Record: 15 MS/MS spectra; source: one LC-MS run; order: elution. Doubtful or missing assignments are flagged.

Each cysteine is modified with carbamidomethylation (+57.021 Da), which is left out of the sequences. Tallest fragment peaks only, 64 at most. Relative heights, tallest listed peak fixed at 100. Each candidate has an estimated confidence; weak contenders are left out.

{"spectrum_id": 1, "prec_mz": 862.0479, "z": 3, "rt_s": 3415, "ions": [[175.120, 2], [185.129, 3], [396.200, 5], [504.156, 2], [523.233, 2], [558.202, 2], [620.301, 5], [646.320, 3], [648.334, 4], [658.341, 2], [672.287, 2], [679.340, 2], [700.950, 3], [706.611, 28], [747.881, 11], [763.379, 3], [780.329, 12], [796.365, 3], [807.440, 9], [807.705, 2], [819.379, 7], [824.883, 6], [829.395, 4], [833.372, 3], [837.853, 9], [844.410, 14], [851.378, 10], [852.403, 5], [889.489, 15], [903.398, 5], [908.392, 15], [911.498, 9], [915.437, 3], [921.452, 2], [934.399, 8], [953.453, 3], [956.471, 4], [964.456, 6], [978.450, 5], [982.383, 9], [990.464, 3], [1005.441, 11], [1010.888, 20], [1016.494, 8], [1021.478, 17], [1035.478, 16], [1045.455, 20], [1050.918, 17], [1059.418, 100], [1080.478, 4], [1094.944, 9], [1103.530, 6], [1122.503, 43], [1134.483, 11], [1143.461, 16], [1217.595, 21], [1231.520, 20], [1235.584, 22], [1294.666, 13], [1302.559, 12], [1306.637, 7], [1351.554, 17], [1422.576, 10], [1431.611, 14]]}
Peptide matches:
1. ALLPAPGCENEEAGEHQCSETQR via the M+1 peak [high]
Calculated monoisotopic mass: 2582.1126 Da
Explained intensity: 42%
Bonds covered: 15 of 22
Peak annotations: [(175.120, "y1"), (620.301, "y5"), (780.329, "y6"), (908.392, "y7"), (1045.455, "y8"), (523.233, "y8++"), (1231.520, "y10"), (1302.559, "y11"), (1431.611, "y12"), (837.853, "y14++"), (982.383, "y16++"), (1010.888, "y17++"), (1059.418, "y18++"), (1094.944, "y19++"), (1143.461, "y20++"), (185.129, "b2"), (1050.918, "y18-NH3++"), (558.202, "int(PGCEN)")]

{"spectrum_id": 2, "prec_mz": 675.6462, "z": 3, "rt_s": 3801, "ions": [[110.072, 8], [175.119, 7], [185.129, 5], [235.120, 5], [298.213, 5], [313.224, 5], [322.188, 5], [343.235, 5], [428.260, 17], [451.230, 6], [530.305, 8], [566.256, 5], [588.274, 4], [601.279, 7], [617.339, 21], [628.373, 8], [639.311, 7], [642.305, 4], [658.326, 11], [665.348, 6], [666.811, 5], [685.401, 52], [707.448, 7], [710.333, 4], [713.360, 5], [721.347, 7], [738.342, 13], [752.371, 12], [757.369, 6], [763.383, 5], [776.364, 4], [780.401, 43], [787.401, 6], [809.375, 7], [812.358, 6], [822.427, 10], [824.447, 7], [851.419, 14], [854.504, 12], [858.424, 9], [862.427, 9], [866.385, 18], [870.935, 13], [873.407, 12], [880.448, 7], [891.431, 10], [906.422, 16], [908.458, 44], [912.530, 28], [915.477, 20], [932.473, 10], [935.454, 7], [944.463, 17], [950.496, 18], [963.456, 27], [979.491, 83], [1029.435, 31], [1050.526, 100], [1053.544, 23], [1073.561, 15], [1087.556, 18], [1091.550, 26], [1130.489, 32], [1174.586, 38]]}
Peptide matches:
1. HPGHVGATHTYNWDEFR via the M+1 peak [fairly high]
Calculated monoisotopic mass: 2022.9085 Da
Explained intensity: 12%
Bonds covered: 9 of 16
Peak annotations: [(175.119, "y1"), (322.188, "y2"), (451.230, "y3"), (566.256, "y4"), (866.385, "y6"), (1029.435, "y7"), (1130.489, "y8"), (235.120, "b2"), (757.369, "b8"), (110.072, "immonium H")]

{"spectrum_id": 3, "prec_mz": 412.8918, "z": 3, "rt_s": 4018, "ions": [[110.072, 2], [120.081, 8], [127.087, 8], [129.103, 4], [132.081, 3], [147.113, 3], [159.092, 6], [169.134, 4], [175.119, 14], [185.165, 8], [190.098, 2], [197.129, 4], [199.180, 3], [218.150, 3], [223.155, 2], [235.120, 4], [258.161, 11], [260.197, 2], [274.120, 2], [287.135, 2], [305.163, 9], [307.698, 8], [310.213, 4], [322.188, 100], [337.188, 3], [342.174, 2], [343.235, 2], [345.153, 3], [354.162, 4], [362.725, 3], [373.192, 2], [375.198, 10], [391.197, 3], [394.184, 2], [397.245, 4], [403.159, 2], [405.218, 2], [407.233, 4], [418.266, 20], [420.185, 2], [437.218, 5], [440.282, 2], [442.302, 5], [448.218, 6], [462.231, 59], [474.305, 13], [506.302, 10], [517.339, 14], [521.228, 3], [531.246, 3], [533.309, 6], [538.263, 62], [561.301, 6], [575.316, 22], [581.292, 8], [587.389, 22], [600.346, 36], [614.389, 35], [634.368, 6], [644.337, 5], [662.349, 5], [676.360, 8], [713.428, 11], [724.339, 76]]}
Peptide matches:
1. KFN[Deamidated]GITLSAER [high]
Calculated monoisotopic mass: 1235.6510 Da
Mass error: +2.1 ppm
Explained intensity: 23%
Bonds covered: 7 of 10
Peak annotations: [(175.119, "y1"), (375.198, "y3"), (462.231, "y4"), (575.316, "y5"), (676.360, "y6"), (391.197, "b3"), (448.218, "b4"), (561.301, "b5"), (662.349, "b6"), (287.135, "y2-NH3"), (258.161, "b2-H2O"), (644.337, "b6-H2O"), (533.309, "a5"), (120.081, "immonium F")]

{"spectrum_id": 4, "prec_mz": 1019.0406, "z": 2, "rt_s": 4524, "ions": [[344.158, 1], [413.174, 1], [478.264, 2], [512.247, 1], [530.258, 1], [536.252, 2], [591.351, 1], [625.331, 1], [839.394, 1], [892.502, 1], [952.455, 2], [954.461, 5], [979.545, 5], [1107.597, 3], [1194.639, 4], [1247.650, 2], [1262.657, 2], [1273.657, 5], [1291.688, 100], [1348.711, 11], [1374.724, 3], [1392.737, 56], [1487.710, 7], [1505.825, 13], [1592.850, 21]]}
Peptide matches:
1. VSQQSITPSQSSTLLTTTR via the M+2 peak [high]
Calculated monoisotopic mass: 2034.0593 Da
Explained intensity: 85%
Bonds covered: 10 of 18
Peak annotations: [(478.264, "y4"), (591.351, "y5"), (892.502, "y8"), (979.545, "y9"), (1107.597, "y10"), (1194.639, "y11"), (1291.688, "y12"), (1392.737, "y13"), (1505.825, "y14"), (1592.850, "y15"), (530.258, "b5"), (1374.724, "y13-H2O"), (512.247, "b5-H2O"), (625.331, "b6-H2O"), (344.158, "int(SQQ)")]

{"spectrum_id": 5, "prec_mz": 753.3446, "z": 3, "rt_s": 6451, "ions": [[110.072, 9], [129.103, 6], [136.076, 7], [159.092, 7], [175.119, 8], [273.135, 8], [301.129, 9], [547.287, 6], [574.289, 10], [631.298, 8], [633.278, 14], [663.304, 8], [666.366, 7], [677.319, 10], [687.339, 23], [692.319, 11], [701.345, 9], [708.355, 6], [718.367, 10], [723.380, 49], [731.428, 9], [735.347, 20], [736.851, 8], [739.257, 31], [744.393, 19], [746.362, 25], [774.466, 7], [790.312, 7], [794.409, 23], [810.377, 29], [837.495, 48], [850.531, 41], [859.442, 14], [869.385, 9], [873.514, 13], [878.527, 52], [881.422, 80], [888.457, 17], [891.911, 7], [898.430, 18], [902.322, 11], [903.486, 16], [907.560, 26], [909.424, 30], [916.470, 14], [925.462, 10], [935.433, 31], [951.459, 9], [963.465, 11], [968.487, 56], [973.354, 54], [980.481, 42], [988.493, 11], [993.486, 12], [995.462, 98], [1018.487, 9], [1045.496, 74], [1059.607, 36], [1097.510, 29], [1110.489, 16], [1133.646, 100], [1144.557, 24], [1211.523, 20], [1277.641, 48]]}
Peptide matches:
1. HYGFQLYHTDPSGNYSGWK via the M+1 peak [fairly high]
Calculated monoisotopic mass: 2256.0025 Da
Explained intensity: 17%
Bonds covered: 7 of 18
Peak annotations: [(995.462, "y9"), (1110.489, "y10"), (1211.523, "y11"), (301.129, "b2"), (633.278, "b5"), (746.362, "b6"), (909.424, "b7"), (129.103, "y1-H2O"), (273.135, "a2"), (718.367, "a6"), (110.072, "immonium H"), (136.076, "immonium Y"), (159.092, "immonium W")]

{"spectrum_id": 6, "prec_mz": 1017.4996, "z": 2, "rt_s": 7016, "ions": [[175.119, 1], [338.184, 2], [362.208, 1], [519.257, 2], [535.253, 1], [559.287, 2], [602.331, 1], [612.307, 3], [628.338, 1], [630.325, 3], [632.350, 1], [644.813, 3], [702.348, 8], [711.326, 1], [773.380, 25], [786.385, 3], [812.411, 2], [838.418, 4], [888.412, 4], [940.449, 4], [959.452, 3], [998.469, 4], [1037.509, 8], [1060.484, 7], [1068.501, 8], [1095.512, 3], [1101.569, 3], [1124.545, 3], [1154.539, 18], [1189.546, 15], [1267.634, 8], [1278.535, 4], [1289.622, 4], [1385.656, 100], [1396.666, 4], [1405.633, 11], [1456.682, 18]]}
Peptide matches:
1. ATLGSFAPVETADAPSVEDR via the M+1 peak [high]
Calculated monoisotopic mass: 2031.9749 Da
Explained intensity: 64%
Bonds covered: 10 of 19
Peak annotations: [(175.119, "y1"), (702.348, "y6"), (773.380, "y7"), (888.412, "y8"), (959.452, "y9"), (1060.484, "y10"), (1189.546, "y11"), (644.813, "y12++"), (1385.656, "y13"), (1456.682, "y14"), (559.287, "b6-H2O"), (630.325, "b7-H2O")]

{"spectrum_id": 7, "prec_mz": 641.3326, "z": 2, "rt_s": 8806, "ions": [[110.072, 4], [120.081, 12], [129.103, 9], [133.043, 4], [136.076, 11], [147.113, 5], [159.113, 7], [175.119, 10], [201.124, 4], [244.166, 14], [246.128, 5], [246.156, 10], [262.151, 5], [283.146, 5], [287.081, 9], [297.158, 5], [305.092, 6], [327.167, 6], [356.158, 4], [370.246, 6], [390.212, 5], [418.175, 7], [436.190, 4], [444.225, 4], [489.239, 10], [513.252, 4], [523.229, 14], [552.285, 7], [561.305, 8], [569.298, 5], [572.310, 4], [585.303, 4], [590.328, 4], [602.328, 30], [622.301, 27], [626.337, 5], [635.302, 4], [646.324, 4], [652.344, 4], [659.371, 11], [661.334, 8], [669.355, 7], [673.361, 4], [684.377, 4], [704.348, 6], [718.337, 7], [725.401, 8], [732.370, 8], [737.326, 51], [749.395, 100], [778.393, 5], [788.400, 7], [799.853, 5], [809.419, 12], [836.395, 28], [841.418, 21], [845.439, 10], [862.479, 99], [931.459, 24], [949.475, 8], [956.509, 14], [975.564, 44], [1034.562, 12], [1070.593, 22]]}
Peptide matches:
1. GSCLLFLQDAR via the M+2 peak [high]
Calculated monoisotopic mass: 1278.6391 Da
Explained intensity: 44%
Bonds covered: 7 of 10
Peak annotations: [(175.119, "y1"), (246.156, "y2"), (489.239, "y4"), (602.328, "y5"), (749.395, "y6"), (862.479, "y7"), (975.564, "y8"), (305.092, "b3"), (418.175, "b4"), (585.303, "y5-NH3"), (732.370, "y6-NH3"), (287.081, "b3-H2O"), (513.252, "b5-H2O"), (120.081, "immonium F"), (133.043, "immonium C(cam)")]

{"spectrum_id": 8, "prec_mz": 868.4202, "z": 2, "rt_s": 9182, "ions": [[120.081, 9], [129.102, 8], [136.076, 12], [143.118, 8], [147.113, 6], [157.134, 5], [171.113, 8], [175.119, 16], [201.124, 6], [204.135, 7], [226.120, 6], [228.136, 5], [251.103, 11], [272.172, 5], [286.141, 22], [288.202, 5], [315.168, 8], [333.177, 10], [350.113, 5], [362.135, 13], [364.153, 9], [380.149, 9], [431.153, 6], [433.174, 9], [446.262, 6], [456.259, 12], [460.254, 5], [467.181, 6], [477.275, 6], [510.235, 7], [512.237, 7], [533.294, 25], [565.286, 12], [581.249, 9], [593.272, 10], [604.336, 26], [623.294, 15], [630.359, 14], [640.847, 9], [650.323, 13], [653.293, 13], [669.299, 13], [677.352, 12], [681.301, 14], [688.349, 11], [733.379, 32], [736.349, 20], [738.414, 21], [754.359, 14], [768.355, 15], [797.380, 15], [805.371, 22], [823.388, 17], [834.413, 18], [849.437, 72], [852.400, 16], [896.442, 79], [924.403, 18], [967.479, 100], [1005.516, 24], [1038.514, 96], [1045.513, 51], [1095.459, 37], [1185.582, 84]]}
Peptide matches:
1. AVDYTFAAYEASIEGK via the M+1 peak [high]
Calculated monoisotopic mass: 1733.8148 Da
Explained intensity: 51%
Bonds covered: 13 of 15
Peak annotations: [(147.113, "y1"), (204.135, "y2"), (333.177, "y3"), (446.262, "y4"), (533.294, "y5"), (604.336, "y6"), (733.379, "y7"), (896.442, "y8"), (967.479, "y9"), (1038.514, "y10"), (1185.582, "y11"), (171.113, "b2"), (286.141, "b3"), (768.355, "b7"), (129.102, "y1-H2O"), (315.168, "y3-H2O"), (823.388, "y15-H2O++"), (143.118, "a2"), (201.124, "int(SI)"), (362.135, "int(DYT-H2O)"), (364.153, "int(AYE)"), (380.149, "int(DYT)"), (120.081, "immonium F"), (136.076, "immonium Y")]

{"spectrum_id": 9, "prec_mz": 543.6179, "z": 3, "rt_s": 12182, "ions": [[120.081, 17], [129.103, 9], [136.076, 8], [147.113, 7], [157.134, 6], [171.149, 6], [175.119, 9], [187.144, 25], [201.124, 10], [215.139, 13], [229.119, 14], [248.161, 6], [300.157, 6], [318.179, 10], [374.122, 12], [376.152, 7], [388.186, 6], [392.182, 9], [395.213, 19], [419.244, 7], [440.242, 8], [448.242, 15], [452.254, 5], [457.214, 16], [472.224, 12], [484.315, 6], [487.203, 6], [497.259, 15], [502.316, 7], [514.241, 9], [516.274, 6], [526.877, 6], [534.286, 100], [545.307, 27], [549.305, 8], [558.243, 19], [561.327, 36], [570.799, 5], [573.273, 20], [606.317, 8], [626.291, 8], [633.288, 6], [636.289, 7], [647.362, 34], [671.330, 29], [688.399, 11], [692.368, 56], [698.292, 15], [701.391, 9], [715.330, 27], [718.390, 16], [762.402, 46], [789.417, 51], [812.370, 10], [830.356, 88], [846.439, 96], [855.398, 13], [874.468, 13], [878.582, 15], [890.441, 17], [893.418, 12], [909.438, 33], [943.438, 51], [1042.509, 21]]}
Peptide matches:
1. TLVEYIM[Oxidation]DISAQTK via the M+1 peak [high]
Calculated monoisotopic mass: 1626.8175 Da
Explained intensity: 24%
Bonds covered: 7 of 13
Peak annotations: [(147.113, "y1"), (248.161, "y2"), (534.286, "y5"), (762.402, "y7"), (909.438, "y8"), (215.139, "b2"), (606.317, "b5"), (129.103, "y1-H2O"), (516.274, "y5-H2O"), (701.391, "b6-H2O"), (187.144, "a2"), (376.152, "int(IM[Oxidation]D)"), (388.186, "int(SAQT)"), (392.182, "int(VEY)"), (136.076, "immonium Y")]

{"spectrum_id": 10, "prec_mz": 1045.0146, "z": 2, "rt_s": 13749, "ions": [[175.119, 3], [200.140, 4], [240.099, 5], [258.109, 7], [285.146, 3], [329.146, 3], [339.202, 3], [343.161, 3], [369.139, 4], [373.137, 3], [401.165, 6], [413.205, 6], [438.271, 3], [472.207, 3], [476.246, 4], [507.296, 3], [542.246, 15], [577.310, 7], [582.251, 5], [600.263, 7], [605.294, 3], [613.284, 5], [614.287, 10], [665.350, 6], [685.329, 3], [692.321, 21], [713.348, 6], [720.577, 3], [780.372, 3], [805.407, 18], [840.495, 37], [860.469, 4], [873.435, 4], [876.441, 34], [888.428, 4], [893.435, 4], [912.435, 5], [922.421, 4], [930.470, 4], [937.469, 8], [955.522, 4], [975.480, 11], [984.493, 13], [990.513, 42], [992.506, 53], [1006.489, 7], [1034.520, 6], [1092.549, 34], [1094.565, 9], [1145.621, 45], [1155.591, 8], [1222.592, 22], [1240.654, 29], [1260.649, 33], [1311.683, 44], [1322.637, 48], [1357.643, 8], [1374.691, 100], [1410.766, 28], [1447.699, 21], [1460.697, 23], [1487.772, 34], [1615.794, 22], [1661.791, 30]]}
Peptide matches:
1. NIDEQLNDVGLALSEATER via the M+2 peak [fairly high]
Calculated monoisotopic mass: 2086.0178 Da
Explained intensity: 35%
Bonds covered: 12 of 18
Peak annotations: [(175.119, "y1"), (476.246, "y4"), (605.294, "y5"), (692.321, "y6"), (805.407, "y7"), (876.441, "y8"), (1145.621, "y11"), (1260.649, "y12"), (1374.691, "y13"), (1487.772, "y14"), (343.161, "b3"), (472.207, "b4"), (600.263, "b5"), (713.348, "b6"), (1357.643, "y13-NH3"), (582.251, "b5-H2O"), (200.140, "a2"), (329.146, "int(NDV)"), (373.137, "int(DEQ)")]

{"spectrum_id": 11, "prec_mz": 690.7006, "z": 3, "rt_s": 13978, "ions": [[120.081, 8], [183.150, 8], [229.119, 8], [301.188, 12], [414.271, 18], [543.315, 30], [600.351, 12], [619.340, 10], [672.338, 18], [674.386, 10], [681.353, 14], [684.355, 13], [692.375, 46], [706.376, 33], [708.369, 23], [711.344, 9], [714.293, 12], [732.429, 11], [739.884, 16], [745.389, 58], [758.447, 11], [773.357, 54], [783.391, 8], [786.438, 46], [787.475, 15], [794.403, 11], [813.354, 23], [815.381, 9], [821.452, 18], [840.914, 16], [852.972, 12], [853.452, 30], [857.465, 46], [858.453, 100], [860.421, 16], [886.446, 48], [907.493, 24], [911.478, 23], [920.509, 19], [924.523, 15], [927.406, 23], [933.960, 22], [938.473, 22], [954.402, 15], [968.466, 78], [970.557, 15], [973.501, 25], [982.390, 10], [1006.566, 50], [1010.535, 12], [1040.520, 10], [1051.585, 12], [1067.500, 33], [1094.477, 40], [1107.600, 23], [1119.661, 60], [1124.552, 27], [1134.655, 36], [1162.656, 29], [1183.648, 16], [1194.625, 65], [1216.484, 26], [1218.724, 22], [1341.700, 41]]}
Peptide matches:
1. RFEPEGGIPLLDPIQEMK via the M+1 peak [medium]
Peak annotations: [(745.389, "y6"), (860.421, "y7"), (973.501, "y8"), (1183.648, "y10"), (773.357, "b7"), (886.446, "b8"), (858.453, "a8"), (684.355, "p-H2O+++"), (120.081, "immonium F")]

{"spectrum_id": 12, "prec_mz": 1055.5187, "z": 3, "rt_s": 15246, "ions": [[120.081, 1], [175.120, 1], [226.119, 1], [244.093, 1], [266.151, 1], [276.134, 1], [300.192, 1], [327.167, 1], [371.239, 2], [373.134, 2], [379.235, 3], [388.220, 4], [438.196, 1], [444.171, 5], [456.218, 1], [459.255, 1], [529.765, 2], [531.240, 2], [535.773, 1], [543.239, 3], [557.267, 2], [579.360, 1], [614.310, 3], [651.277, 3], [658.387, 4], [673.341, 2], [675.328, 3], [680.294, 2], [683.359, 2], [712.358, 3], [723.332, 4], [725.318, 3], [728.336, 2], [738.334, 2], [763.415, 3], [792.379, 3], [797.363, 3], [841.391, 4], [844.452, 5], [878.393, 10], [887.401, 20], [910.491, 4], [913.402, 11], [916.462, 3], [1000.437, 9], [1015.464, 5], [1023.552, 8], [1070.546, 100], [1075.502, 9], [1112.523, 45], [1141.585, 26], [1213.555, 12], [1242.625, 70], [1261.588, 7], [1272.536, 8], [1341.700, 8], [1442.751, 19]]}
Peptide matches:
1. NEEAVGQSELASLASSM[Oxidation]TVTAPEGEALEVAR via the M+2 peak [fairly high]
Calculated monoisotopic mass: 3161.5034 Da
Explained intensity: 53%
Bonds covered: 12 of 30
Peak annotations: [(175.120, "y1"), (658.387, "y6"), (844.452, "y8"), (1070.546, "y10"), (535.773, "y10++"), (1141.585, "y11"), (1242.625, "y12"), (1341.700, "y13"), (1442.751, "y14"), (244.093, "b2"), (373.134, "b3"), (444.171, "b4"), (543.239, "b5")]

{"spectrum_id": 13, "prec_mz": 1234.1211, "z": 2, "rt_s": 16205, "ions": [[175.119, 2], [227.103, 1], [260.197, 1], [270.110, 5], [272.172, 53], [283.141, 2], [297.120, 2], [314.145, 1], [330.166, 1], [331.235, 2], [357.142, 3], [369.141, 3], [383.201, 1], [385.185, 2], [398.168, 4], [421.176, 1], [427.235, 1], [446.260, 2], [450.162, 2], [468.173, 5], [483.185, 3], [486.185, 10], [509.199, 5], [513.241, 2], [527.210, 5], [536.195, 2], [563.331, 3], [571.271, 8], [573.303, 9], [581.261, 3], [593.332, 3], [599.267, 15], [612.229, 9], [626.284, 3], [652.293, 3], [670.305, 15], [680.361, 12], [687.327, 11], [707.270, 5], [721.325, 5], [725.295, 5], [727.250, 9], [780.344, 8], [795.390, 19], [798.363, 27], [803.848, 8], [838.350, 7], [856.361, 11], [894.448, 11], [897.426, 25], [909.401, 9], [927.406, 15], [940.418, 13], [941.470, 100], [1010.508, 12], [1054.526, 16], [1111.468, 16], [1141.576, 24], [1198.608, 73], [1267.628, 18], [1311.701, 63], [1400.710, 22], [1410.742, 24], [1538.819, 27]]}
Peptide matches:
1. EQPGDSELAQVLGSLPGVDVSDPR via the M+2 peak [fairly high]
Calculated monoisotopic mass: 2464.2082 Da
Explained intensity: 59%
Bonds covered: 10 of 23
Peak annotations: [(175.119, "y1"), (272.172, "y2"), (573.303, "y5"), (941.470, "y9"), (1141.576, "y11"), (1198.608, "y12"), (1311.701, "y13"), (1538.819, "y15"), (527.210, "b5"), (856.361, "b8"), (927.406, "b9"), (1267.628, "b12"), (509.199, "b5-H2O"), (838.350, "b8-H2O"), (909.401, "b9-H2O"), (270.110, "int(PGD)"), (283.141, "int(QPG)"), (330.166, "int(SEL)"), (357.142, "int(PGDS)"), (398.168, "int(QPGD)"), (486.185, "int(PGDSE)"), (599.267, "int(PGDSEL)")]

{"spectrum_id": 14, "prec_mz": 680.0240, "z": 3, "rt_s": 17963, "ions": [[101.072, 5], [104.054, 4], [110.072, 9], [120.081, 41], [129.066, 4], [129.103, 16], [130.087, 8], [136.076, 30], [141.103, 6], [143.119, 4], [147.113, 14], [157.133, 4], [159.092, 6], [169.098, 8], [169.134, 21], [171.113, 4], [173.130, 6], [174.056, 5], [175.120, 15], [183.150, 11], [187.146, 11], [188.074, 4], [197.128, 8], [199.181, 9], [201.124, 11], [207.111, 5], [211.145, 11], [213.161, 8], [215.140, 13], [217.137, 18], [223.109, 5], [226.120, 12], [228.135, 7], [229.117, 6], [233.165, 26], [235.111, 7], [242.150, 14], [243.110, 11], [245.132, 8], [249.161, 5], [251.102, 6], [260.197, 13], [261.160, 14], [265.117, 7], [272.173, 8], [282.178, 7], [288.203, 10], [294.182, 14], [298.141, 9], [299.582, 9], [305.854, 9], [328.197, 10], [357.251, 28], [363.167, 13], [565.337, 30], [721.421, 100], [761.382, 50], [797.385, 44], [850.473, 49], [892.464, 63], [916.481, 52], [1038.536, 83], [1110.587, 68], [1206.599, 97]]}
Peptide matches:
1. GANLQAYLPAGMEGVSALFK via the M+1 peak [fairly high]
Calculated monoisotopic mass: 2036.0401 Da
Explained intensity: 44%
Bonds covered: 8 of 19
Peak annotations: [(147.113, "y1"), (294.182, "y2"), (565.337, "y5"), (721.421, "y7"), (850.473, "y8"), (1038.536, "y10"), (129.066, "b2"), (243.110, "b3"), (129.103, "y1-H2O"), (130.087, "y1-NH3"), (101.072, "a2"), (141.103, "int(PA-CO)"), (169.098, "int(PA)"), (183.150, "int(LP-CO)"), (211.145, "int(LP)"), (226.120, "int(PAG)"), (228.135, "int(NL)"), (233.165, "int(LF-CO)"), (242.150, "int(LQ)"), (261.160, "int(LF)"), (363.167, "int(QAY)"), (104.054, "immonium M"), (120.081, "immonium F"), (136.076, "immonium Y")]

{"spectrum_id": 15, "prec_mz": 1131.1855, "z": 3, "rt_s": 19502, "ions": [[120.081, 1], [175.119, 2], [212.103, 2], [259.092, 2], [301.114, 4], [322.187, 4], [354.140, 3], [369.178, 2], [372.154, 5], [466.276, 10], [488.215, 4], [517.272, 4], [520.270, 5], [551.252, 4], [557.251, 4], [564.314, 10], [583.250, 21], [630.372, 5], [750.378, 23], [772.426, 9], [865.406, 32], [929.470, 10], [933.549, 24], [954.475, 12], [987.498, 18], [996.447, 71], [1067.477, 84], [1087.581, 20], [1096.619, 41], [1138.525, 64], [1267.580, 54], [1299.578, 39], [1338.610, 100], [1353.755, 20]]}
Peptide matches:
1. EGNAPNPPPIDGSFTEEEAVAEAAMDADEIFR via the M+2 peak [fairly high]
Calculated monoisotopic mass: 3388.5041 Da
Explained intensity: 70%
Bonds covered: 14 of 31
Peak annotations: [(175.119, "y1"), (322.187, "y2"), (564.314, "y4"), (750.378, "y6"), (865.406, "y7"), (996.447, "y8"), (1067.477, "y9"), (1138.525, "y10"), (1267.580, "y11"), (1338.610, "y12"), (301.114, "b3"), (372.154, "b4"), (583.250, "b6"), (987.498, "b10"), (354.140, "b4-H2O"), (212.103, "int(PN)"), (259.092, "int(EE)"), (120.081, "immonium F")]

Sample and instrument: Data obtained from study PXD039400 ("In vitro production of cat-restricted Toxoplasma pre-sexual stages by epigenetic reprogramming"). Organisms in this study: Homo sapiens and Toxoplasma gondii RH. Recorded for this sample: strain: RH AP2XII-1 mAID / AP2XI-2 mAID; material: infected human foreskin fibroblast cells; genotype: AP2XII-1 and AP2XI-2 conditional double knockdown (auxin-inducible degron); treatment: indole-3-acetic acid (AP2 depletion); time: 48 h; medium: DMEM with 10% fetal bovine serum. Enzymatic digestion was performed using trypsin. Recorded on Q Exactive HF.